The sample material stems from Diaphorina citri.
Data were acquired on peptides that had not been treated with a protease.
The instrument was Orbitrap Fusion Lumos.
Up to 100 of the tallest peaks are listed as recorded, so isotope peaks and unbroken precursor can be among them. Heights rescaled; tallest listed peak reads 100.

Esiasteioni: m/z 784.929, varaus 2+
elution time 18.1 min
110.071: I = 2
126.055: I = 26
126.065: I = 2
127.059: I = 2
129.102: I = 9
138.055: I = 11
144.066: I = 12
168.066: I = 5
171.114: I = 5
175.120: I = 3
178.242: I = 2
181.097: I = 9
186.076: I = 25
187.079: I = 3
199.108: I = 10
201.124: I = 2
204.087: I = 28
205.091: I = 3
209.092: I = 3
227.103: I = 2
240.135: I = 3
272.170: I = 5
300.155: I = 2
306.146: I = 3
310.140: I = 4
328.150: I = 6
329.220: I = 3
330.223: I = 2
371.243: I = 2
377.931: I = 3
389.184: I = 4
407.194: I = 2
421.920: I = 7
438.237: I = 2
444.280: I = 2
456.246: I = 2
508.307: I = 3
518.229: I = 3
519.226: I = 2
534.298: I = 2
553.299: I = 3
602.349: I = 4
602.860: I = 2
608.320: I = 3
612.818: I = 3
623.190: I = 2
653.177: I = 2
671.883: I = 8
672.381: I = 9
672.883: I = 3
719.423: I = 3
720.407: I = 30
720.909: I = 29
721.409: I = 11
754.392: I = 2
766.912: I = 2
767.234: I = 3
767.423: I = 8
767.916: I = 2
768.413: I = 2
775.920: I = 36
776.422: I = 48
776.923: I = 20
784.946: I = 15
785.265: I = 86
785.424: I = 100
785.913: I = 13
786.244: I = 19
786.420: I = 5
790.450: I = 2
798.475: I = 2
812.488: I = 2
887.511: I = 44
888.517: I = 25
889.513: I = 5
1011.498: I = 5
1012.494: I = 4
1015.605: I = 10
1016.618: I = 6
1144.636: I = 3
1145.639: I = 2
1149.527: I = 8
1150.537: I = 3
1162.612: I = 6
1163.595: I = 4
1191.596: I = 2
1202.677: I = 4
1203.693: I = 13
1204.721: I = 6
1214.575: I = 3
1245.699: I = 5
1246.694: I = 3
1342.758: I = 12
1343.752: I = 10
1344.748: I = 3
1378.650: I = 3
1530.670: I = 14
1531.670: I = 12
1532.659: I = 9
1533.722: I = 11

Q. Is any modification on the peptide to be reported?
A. Negative.

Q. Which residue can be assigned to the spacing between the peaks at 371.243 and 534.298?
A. A residue mass of 163.063, that of tyrosine (Y), matches the observed gap of 163.055.

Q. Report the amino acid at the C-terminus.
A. Arginine, R.

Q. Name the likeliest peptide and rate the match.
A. EPPTEKPAGKYVPR
Certainty: very high, 99%

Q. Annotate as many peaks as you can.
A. 175.120 (y(1)); 199.108 (a(2)); 209.092 (b(2)-H2O); 227.103 (b(2)); 272.170 (y(2)); 306.146 (b(3)-H2O); 310.140 (internal PTE-H2O); 328.150 (internal PTE); 371.243 (y(3)); 407.194 (b(4)-H2O); 456.246 (internal PTEK); 508.307 (y(9)++); 534.298 (y(4)); 553.299 (internal PPTEK); 671.883 (y(12)++); 672.381 (y(12)++ M+1); 672.883 (y(12)++ M+2); 719.423 (y(6)); 720.407 (y(13)++); 720.909 (y(13)++ M+1); 721.409 (y(13)++ M+2); 775.920 (parent-H2O++); 776.422 (parent-NH3++); 776.923 (parent-NH3++ M+1); 790.450 (y(7)); 887.511 (y(8)); 888.517 (y(8) M+1); 889.513 (y(8) M+2); 1015.605 (y(9)); 1144.636 (y(10)); 1145.639 (y(10) M+1); 1245.699 (y(11)); 1246.694 (y(11) M+1); 1342.758 (y(12)); 1343.752 (y(12) M+1); 1344.748 (y(12) M+2)

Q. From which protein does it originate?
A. Eukaryotic translation initiation factor 3 subunit A (LOC103510513, A0A1S3D369), residues 555 to 568.